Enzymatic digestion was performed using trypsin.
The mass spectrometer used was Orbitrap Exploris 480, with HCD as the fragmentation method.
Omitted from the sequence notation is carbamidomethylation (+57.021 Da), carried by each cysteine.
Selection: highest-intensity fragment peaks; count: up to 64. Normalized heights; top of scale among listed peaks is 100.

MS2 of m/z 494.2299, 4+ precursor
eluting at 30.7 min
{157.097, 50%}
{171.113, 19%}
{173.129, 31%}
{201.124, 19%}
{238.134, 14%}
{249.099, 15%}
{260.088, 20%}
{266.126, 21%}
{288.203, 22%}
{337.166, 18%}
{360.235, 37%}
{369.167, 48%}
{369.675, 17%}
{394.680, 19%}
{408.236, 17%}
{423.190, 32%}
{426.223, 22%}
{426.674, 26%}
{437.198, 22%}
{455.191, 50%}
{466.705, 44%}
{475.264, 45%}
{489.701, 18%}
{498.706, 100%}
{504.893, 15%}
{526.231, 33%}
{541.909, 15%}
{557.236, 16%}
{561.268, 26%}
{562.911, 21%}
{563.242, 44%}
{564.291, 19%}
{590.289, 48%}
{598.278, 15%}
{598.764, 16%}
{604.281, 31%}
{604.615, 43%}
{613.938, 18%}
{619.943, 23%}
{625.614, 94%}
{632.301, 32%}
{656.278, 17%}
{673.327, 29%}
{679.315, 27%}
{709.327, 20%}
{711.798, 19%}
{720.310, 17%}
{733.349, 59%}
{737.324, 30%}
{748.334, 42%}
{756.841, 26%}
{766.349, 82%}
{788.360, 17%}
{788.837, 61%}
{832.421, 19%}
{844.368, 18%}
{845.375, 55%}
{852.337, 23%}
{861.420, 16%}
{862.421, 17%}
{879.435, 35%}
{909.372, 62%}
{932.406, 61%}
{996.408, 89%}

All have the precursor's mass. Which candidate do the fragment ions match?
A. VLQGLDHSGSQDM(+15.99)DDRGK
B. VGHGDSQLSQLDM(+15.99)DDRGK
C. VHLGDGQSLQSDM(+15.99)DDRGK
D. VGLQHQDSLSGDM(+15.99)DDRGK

D, peptide VGLQHQDSLSGDM(+15.99)DDRGK. How many b and y ions does each candidate match? 11 for A, 11 for B, 10 for C and 17 for D.

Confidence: 0.99
Annotated peaks:
- 360.235: y3
- 475.264: y4
- 238.134: y4^2
- 590.289: y5
- 737.324: y6
- 369.167: y6^2
- 909.372: y8
- 455.191: y8^2
- 996.408: y9
- 498.706: y9^2
- 598.764: y11^2
- 656.278: y12^2
- 720.310: y13^2
- 788.837: y14^2
- 526.231: y14^3
- 625.614: y17^3
- 157.097: b2
- 673.327: y6-CH4SO
- 337.166: y6-CH4SO^2
- 845.375: y8-CH4SO
- 423.190: y8-CH4SO^2
- 932.406: y9-CH4SO
- 466.705: y9-CH4SO^2
- 489.701: y9-H2O^2
- 711.798: y13-NH3^2
- 756.841: y14-CH4SO^2
- 171.113: internal-GL
- 173.129: internal-SL-CO
- 201.124: internal-SL
- 260.088: internal-SGD
- 266.126: internal-QH